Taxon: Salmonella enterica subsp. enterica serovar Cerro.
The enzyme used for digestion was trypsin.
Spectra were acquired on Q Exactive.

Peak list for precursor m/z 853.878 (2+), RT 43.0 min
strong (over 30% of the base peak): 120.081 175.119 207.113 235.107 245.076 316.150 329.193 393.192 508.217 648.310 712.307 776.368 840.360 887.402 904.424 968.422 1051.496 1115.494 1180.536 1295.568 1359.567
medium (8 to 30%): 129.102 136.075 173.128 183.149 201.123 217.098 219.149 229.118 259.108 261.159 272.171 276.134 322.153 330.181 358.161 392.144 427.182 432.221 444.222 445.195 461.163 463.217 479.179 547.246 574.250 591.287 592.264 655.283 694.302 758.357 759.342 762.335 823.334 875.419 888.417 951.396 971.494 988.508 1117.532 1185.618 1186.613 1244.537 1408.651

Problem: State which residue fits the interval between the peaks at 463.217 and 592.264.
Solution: With a residue mass of 129.043, glutamate (E) matches the gap of 129.047.

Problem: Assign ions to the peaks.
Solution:
* 175.12 = y1 +R
* 322.15 = y2 +M[+15.9949]
* 393.19 = y3 +A
* 508.22 = y4 +D
* 655.28 = y5 +F
* 712.31 = y6 +G
* 840.36 = y7 +Q
* 968.42 = y8 +Q
* 1115.49 = y9 +F
* 1244.54 = y10 +E
* 1359.57 = y11 +D
* 235.11 = b2 +FS
* 463.22 = b4 +ID
* 592.26 = b5 +E
* 329.19 = y3-64
* 444.22 = y4-64
* 591.29 = y5-64
* 648.31 = y6-64
* 694.30 = y6-18
* 776.37 = y7-64
* 823.33 = y7-17
* 904.42 = y8-64
* 951.40 = y8-17
* 1051.50 = y9-64
* 1180.54 = y10-64
* 1295.57 = y11-64
* 1408.65 = y12-64
* 217.10 = b2-18
* 330.18 = b3-18
* 574.25 = b5-18
* 207.11 = a2
* 173.13 = internal-SI-28
* 201.12 = internal-SI
* 229.12 = internal-ID
* 245.08 = internal-DE
* 276.13 = internal-FQ
* 316.15 = internal-SID
* 358.16 = internal-IDE
* 392.14 = internal-DEF
* 445.20 = internal-SIDE
* 120.08 = imm(F)

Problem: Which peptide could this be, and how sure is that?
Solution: FSIDEFQQGFDAM[+15.9949]R
How sure: near certain, 99%

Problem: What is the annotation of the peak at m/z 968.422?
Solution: The annotation at m/z 968.422 is y8, which stands for the last 8 residues (QQGFDAMR), charge 1+.

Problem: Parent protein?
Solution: L-threonine 3-dehydrogenase (tdh, A0A2T9Q985), residues 316 to 329.